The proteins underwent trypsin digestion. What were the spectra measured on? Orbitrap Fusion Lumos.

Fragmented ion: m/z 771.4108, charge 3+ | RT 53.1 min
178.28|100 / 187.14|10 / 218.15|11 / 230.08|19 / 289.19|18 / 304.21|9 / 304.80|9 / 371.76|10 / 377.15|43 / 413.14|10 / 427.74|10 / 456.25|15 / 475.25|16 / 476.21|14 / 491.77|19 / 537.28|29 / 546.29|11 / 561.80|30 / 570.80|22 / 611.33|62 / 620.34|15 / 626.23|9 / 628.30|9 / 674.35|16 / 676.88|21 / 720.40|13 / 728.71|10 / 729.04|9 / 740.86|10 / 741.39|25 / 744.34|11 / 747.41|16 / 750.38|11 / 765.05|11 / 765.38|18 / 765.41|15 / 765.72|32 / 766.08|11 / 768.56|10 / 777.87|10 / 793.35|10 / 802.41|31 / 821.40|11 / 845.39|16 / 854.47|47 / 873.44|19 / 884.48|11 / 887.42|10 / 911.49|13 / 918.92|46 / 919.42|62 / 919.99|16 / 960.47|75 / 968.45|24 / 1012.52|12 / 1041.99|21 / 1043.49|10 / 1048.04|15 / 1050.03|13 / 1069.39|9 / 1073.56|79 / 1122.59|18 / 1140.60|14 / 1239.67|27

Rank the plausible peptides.
NREDILIGAGTVISAQQAGEAAK [firm, 99%]

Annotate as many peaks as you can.
218.15 is y2+, 289.19 is y3+, 427.74 is b7++, 456.25 is b8++, 475.25 is y5+, 491.77 is b9++, 537.28 is y11++, 546.29 is y6+, 561.80 is b11-H2O++, 570.80 is b11++, 611.33 is b12-H2O++, 620.34 is b12++, 628.30 is b5+, 674.35 is y7+, 676.88 is b13++, 720.40 is b14++, 741.39 is b6+, 765.41 is prec-H2O+++, 802.41 is y8+, 854.47 is b7+, 873.44 is y9+, 911.49 is b8+, 960.47 is y10+, 1012.52 is b20++, 1048.04 is b21++, 1073.56 is y11+, 1122.59 is b11-H2O+, 1140.60 is b11+, 1239.67 is b12+

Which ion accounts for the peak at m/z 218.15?
What appears at m/z 218.15 is y2+, namely the last 2 residues (AK), charge 1+.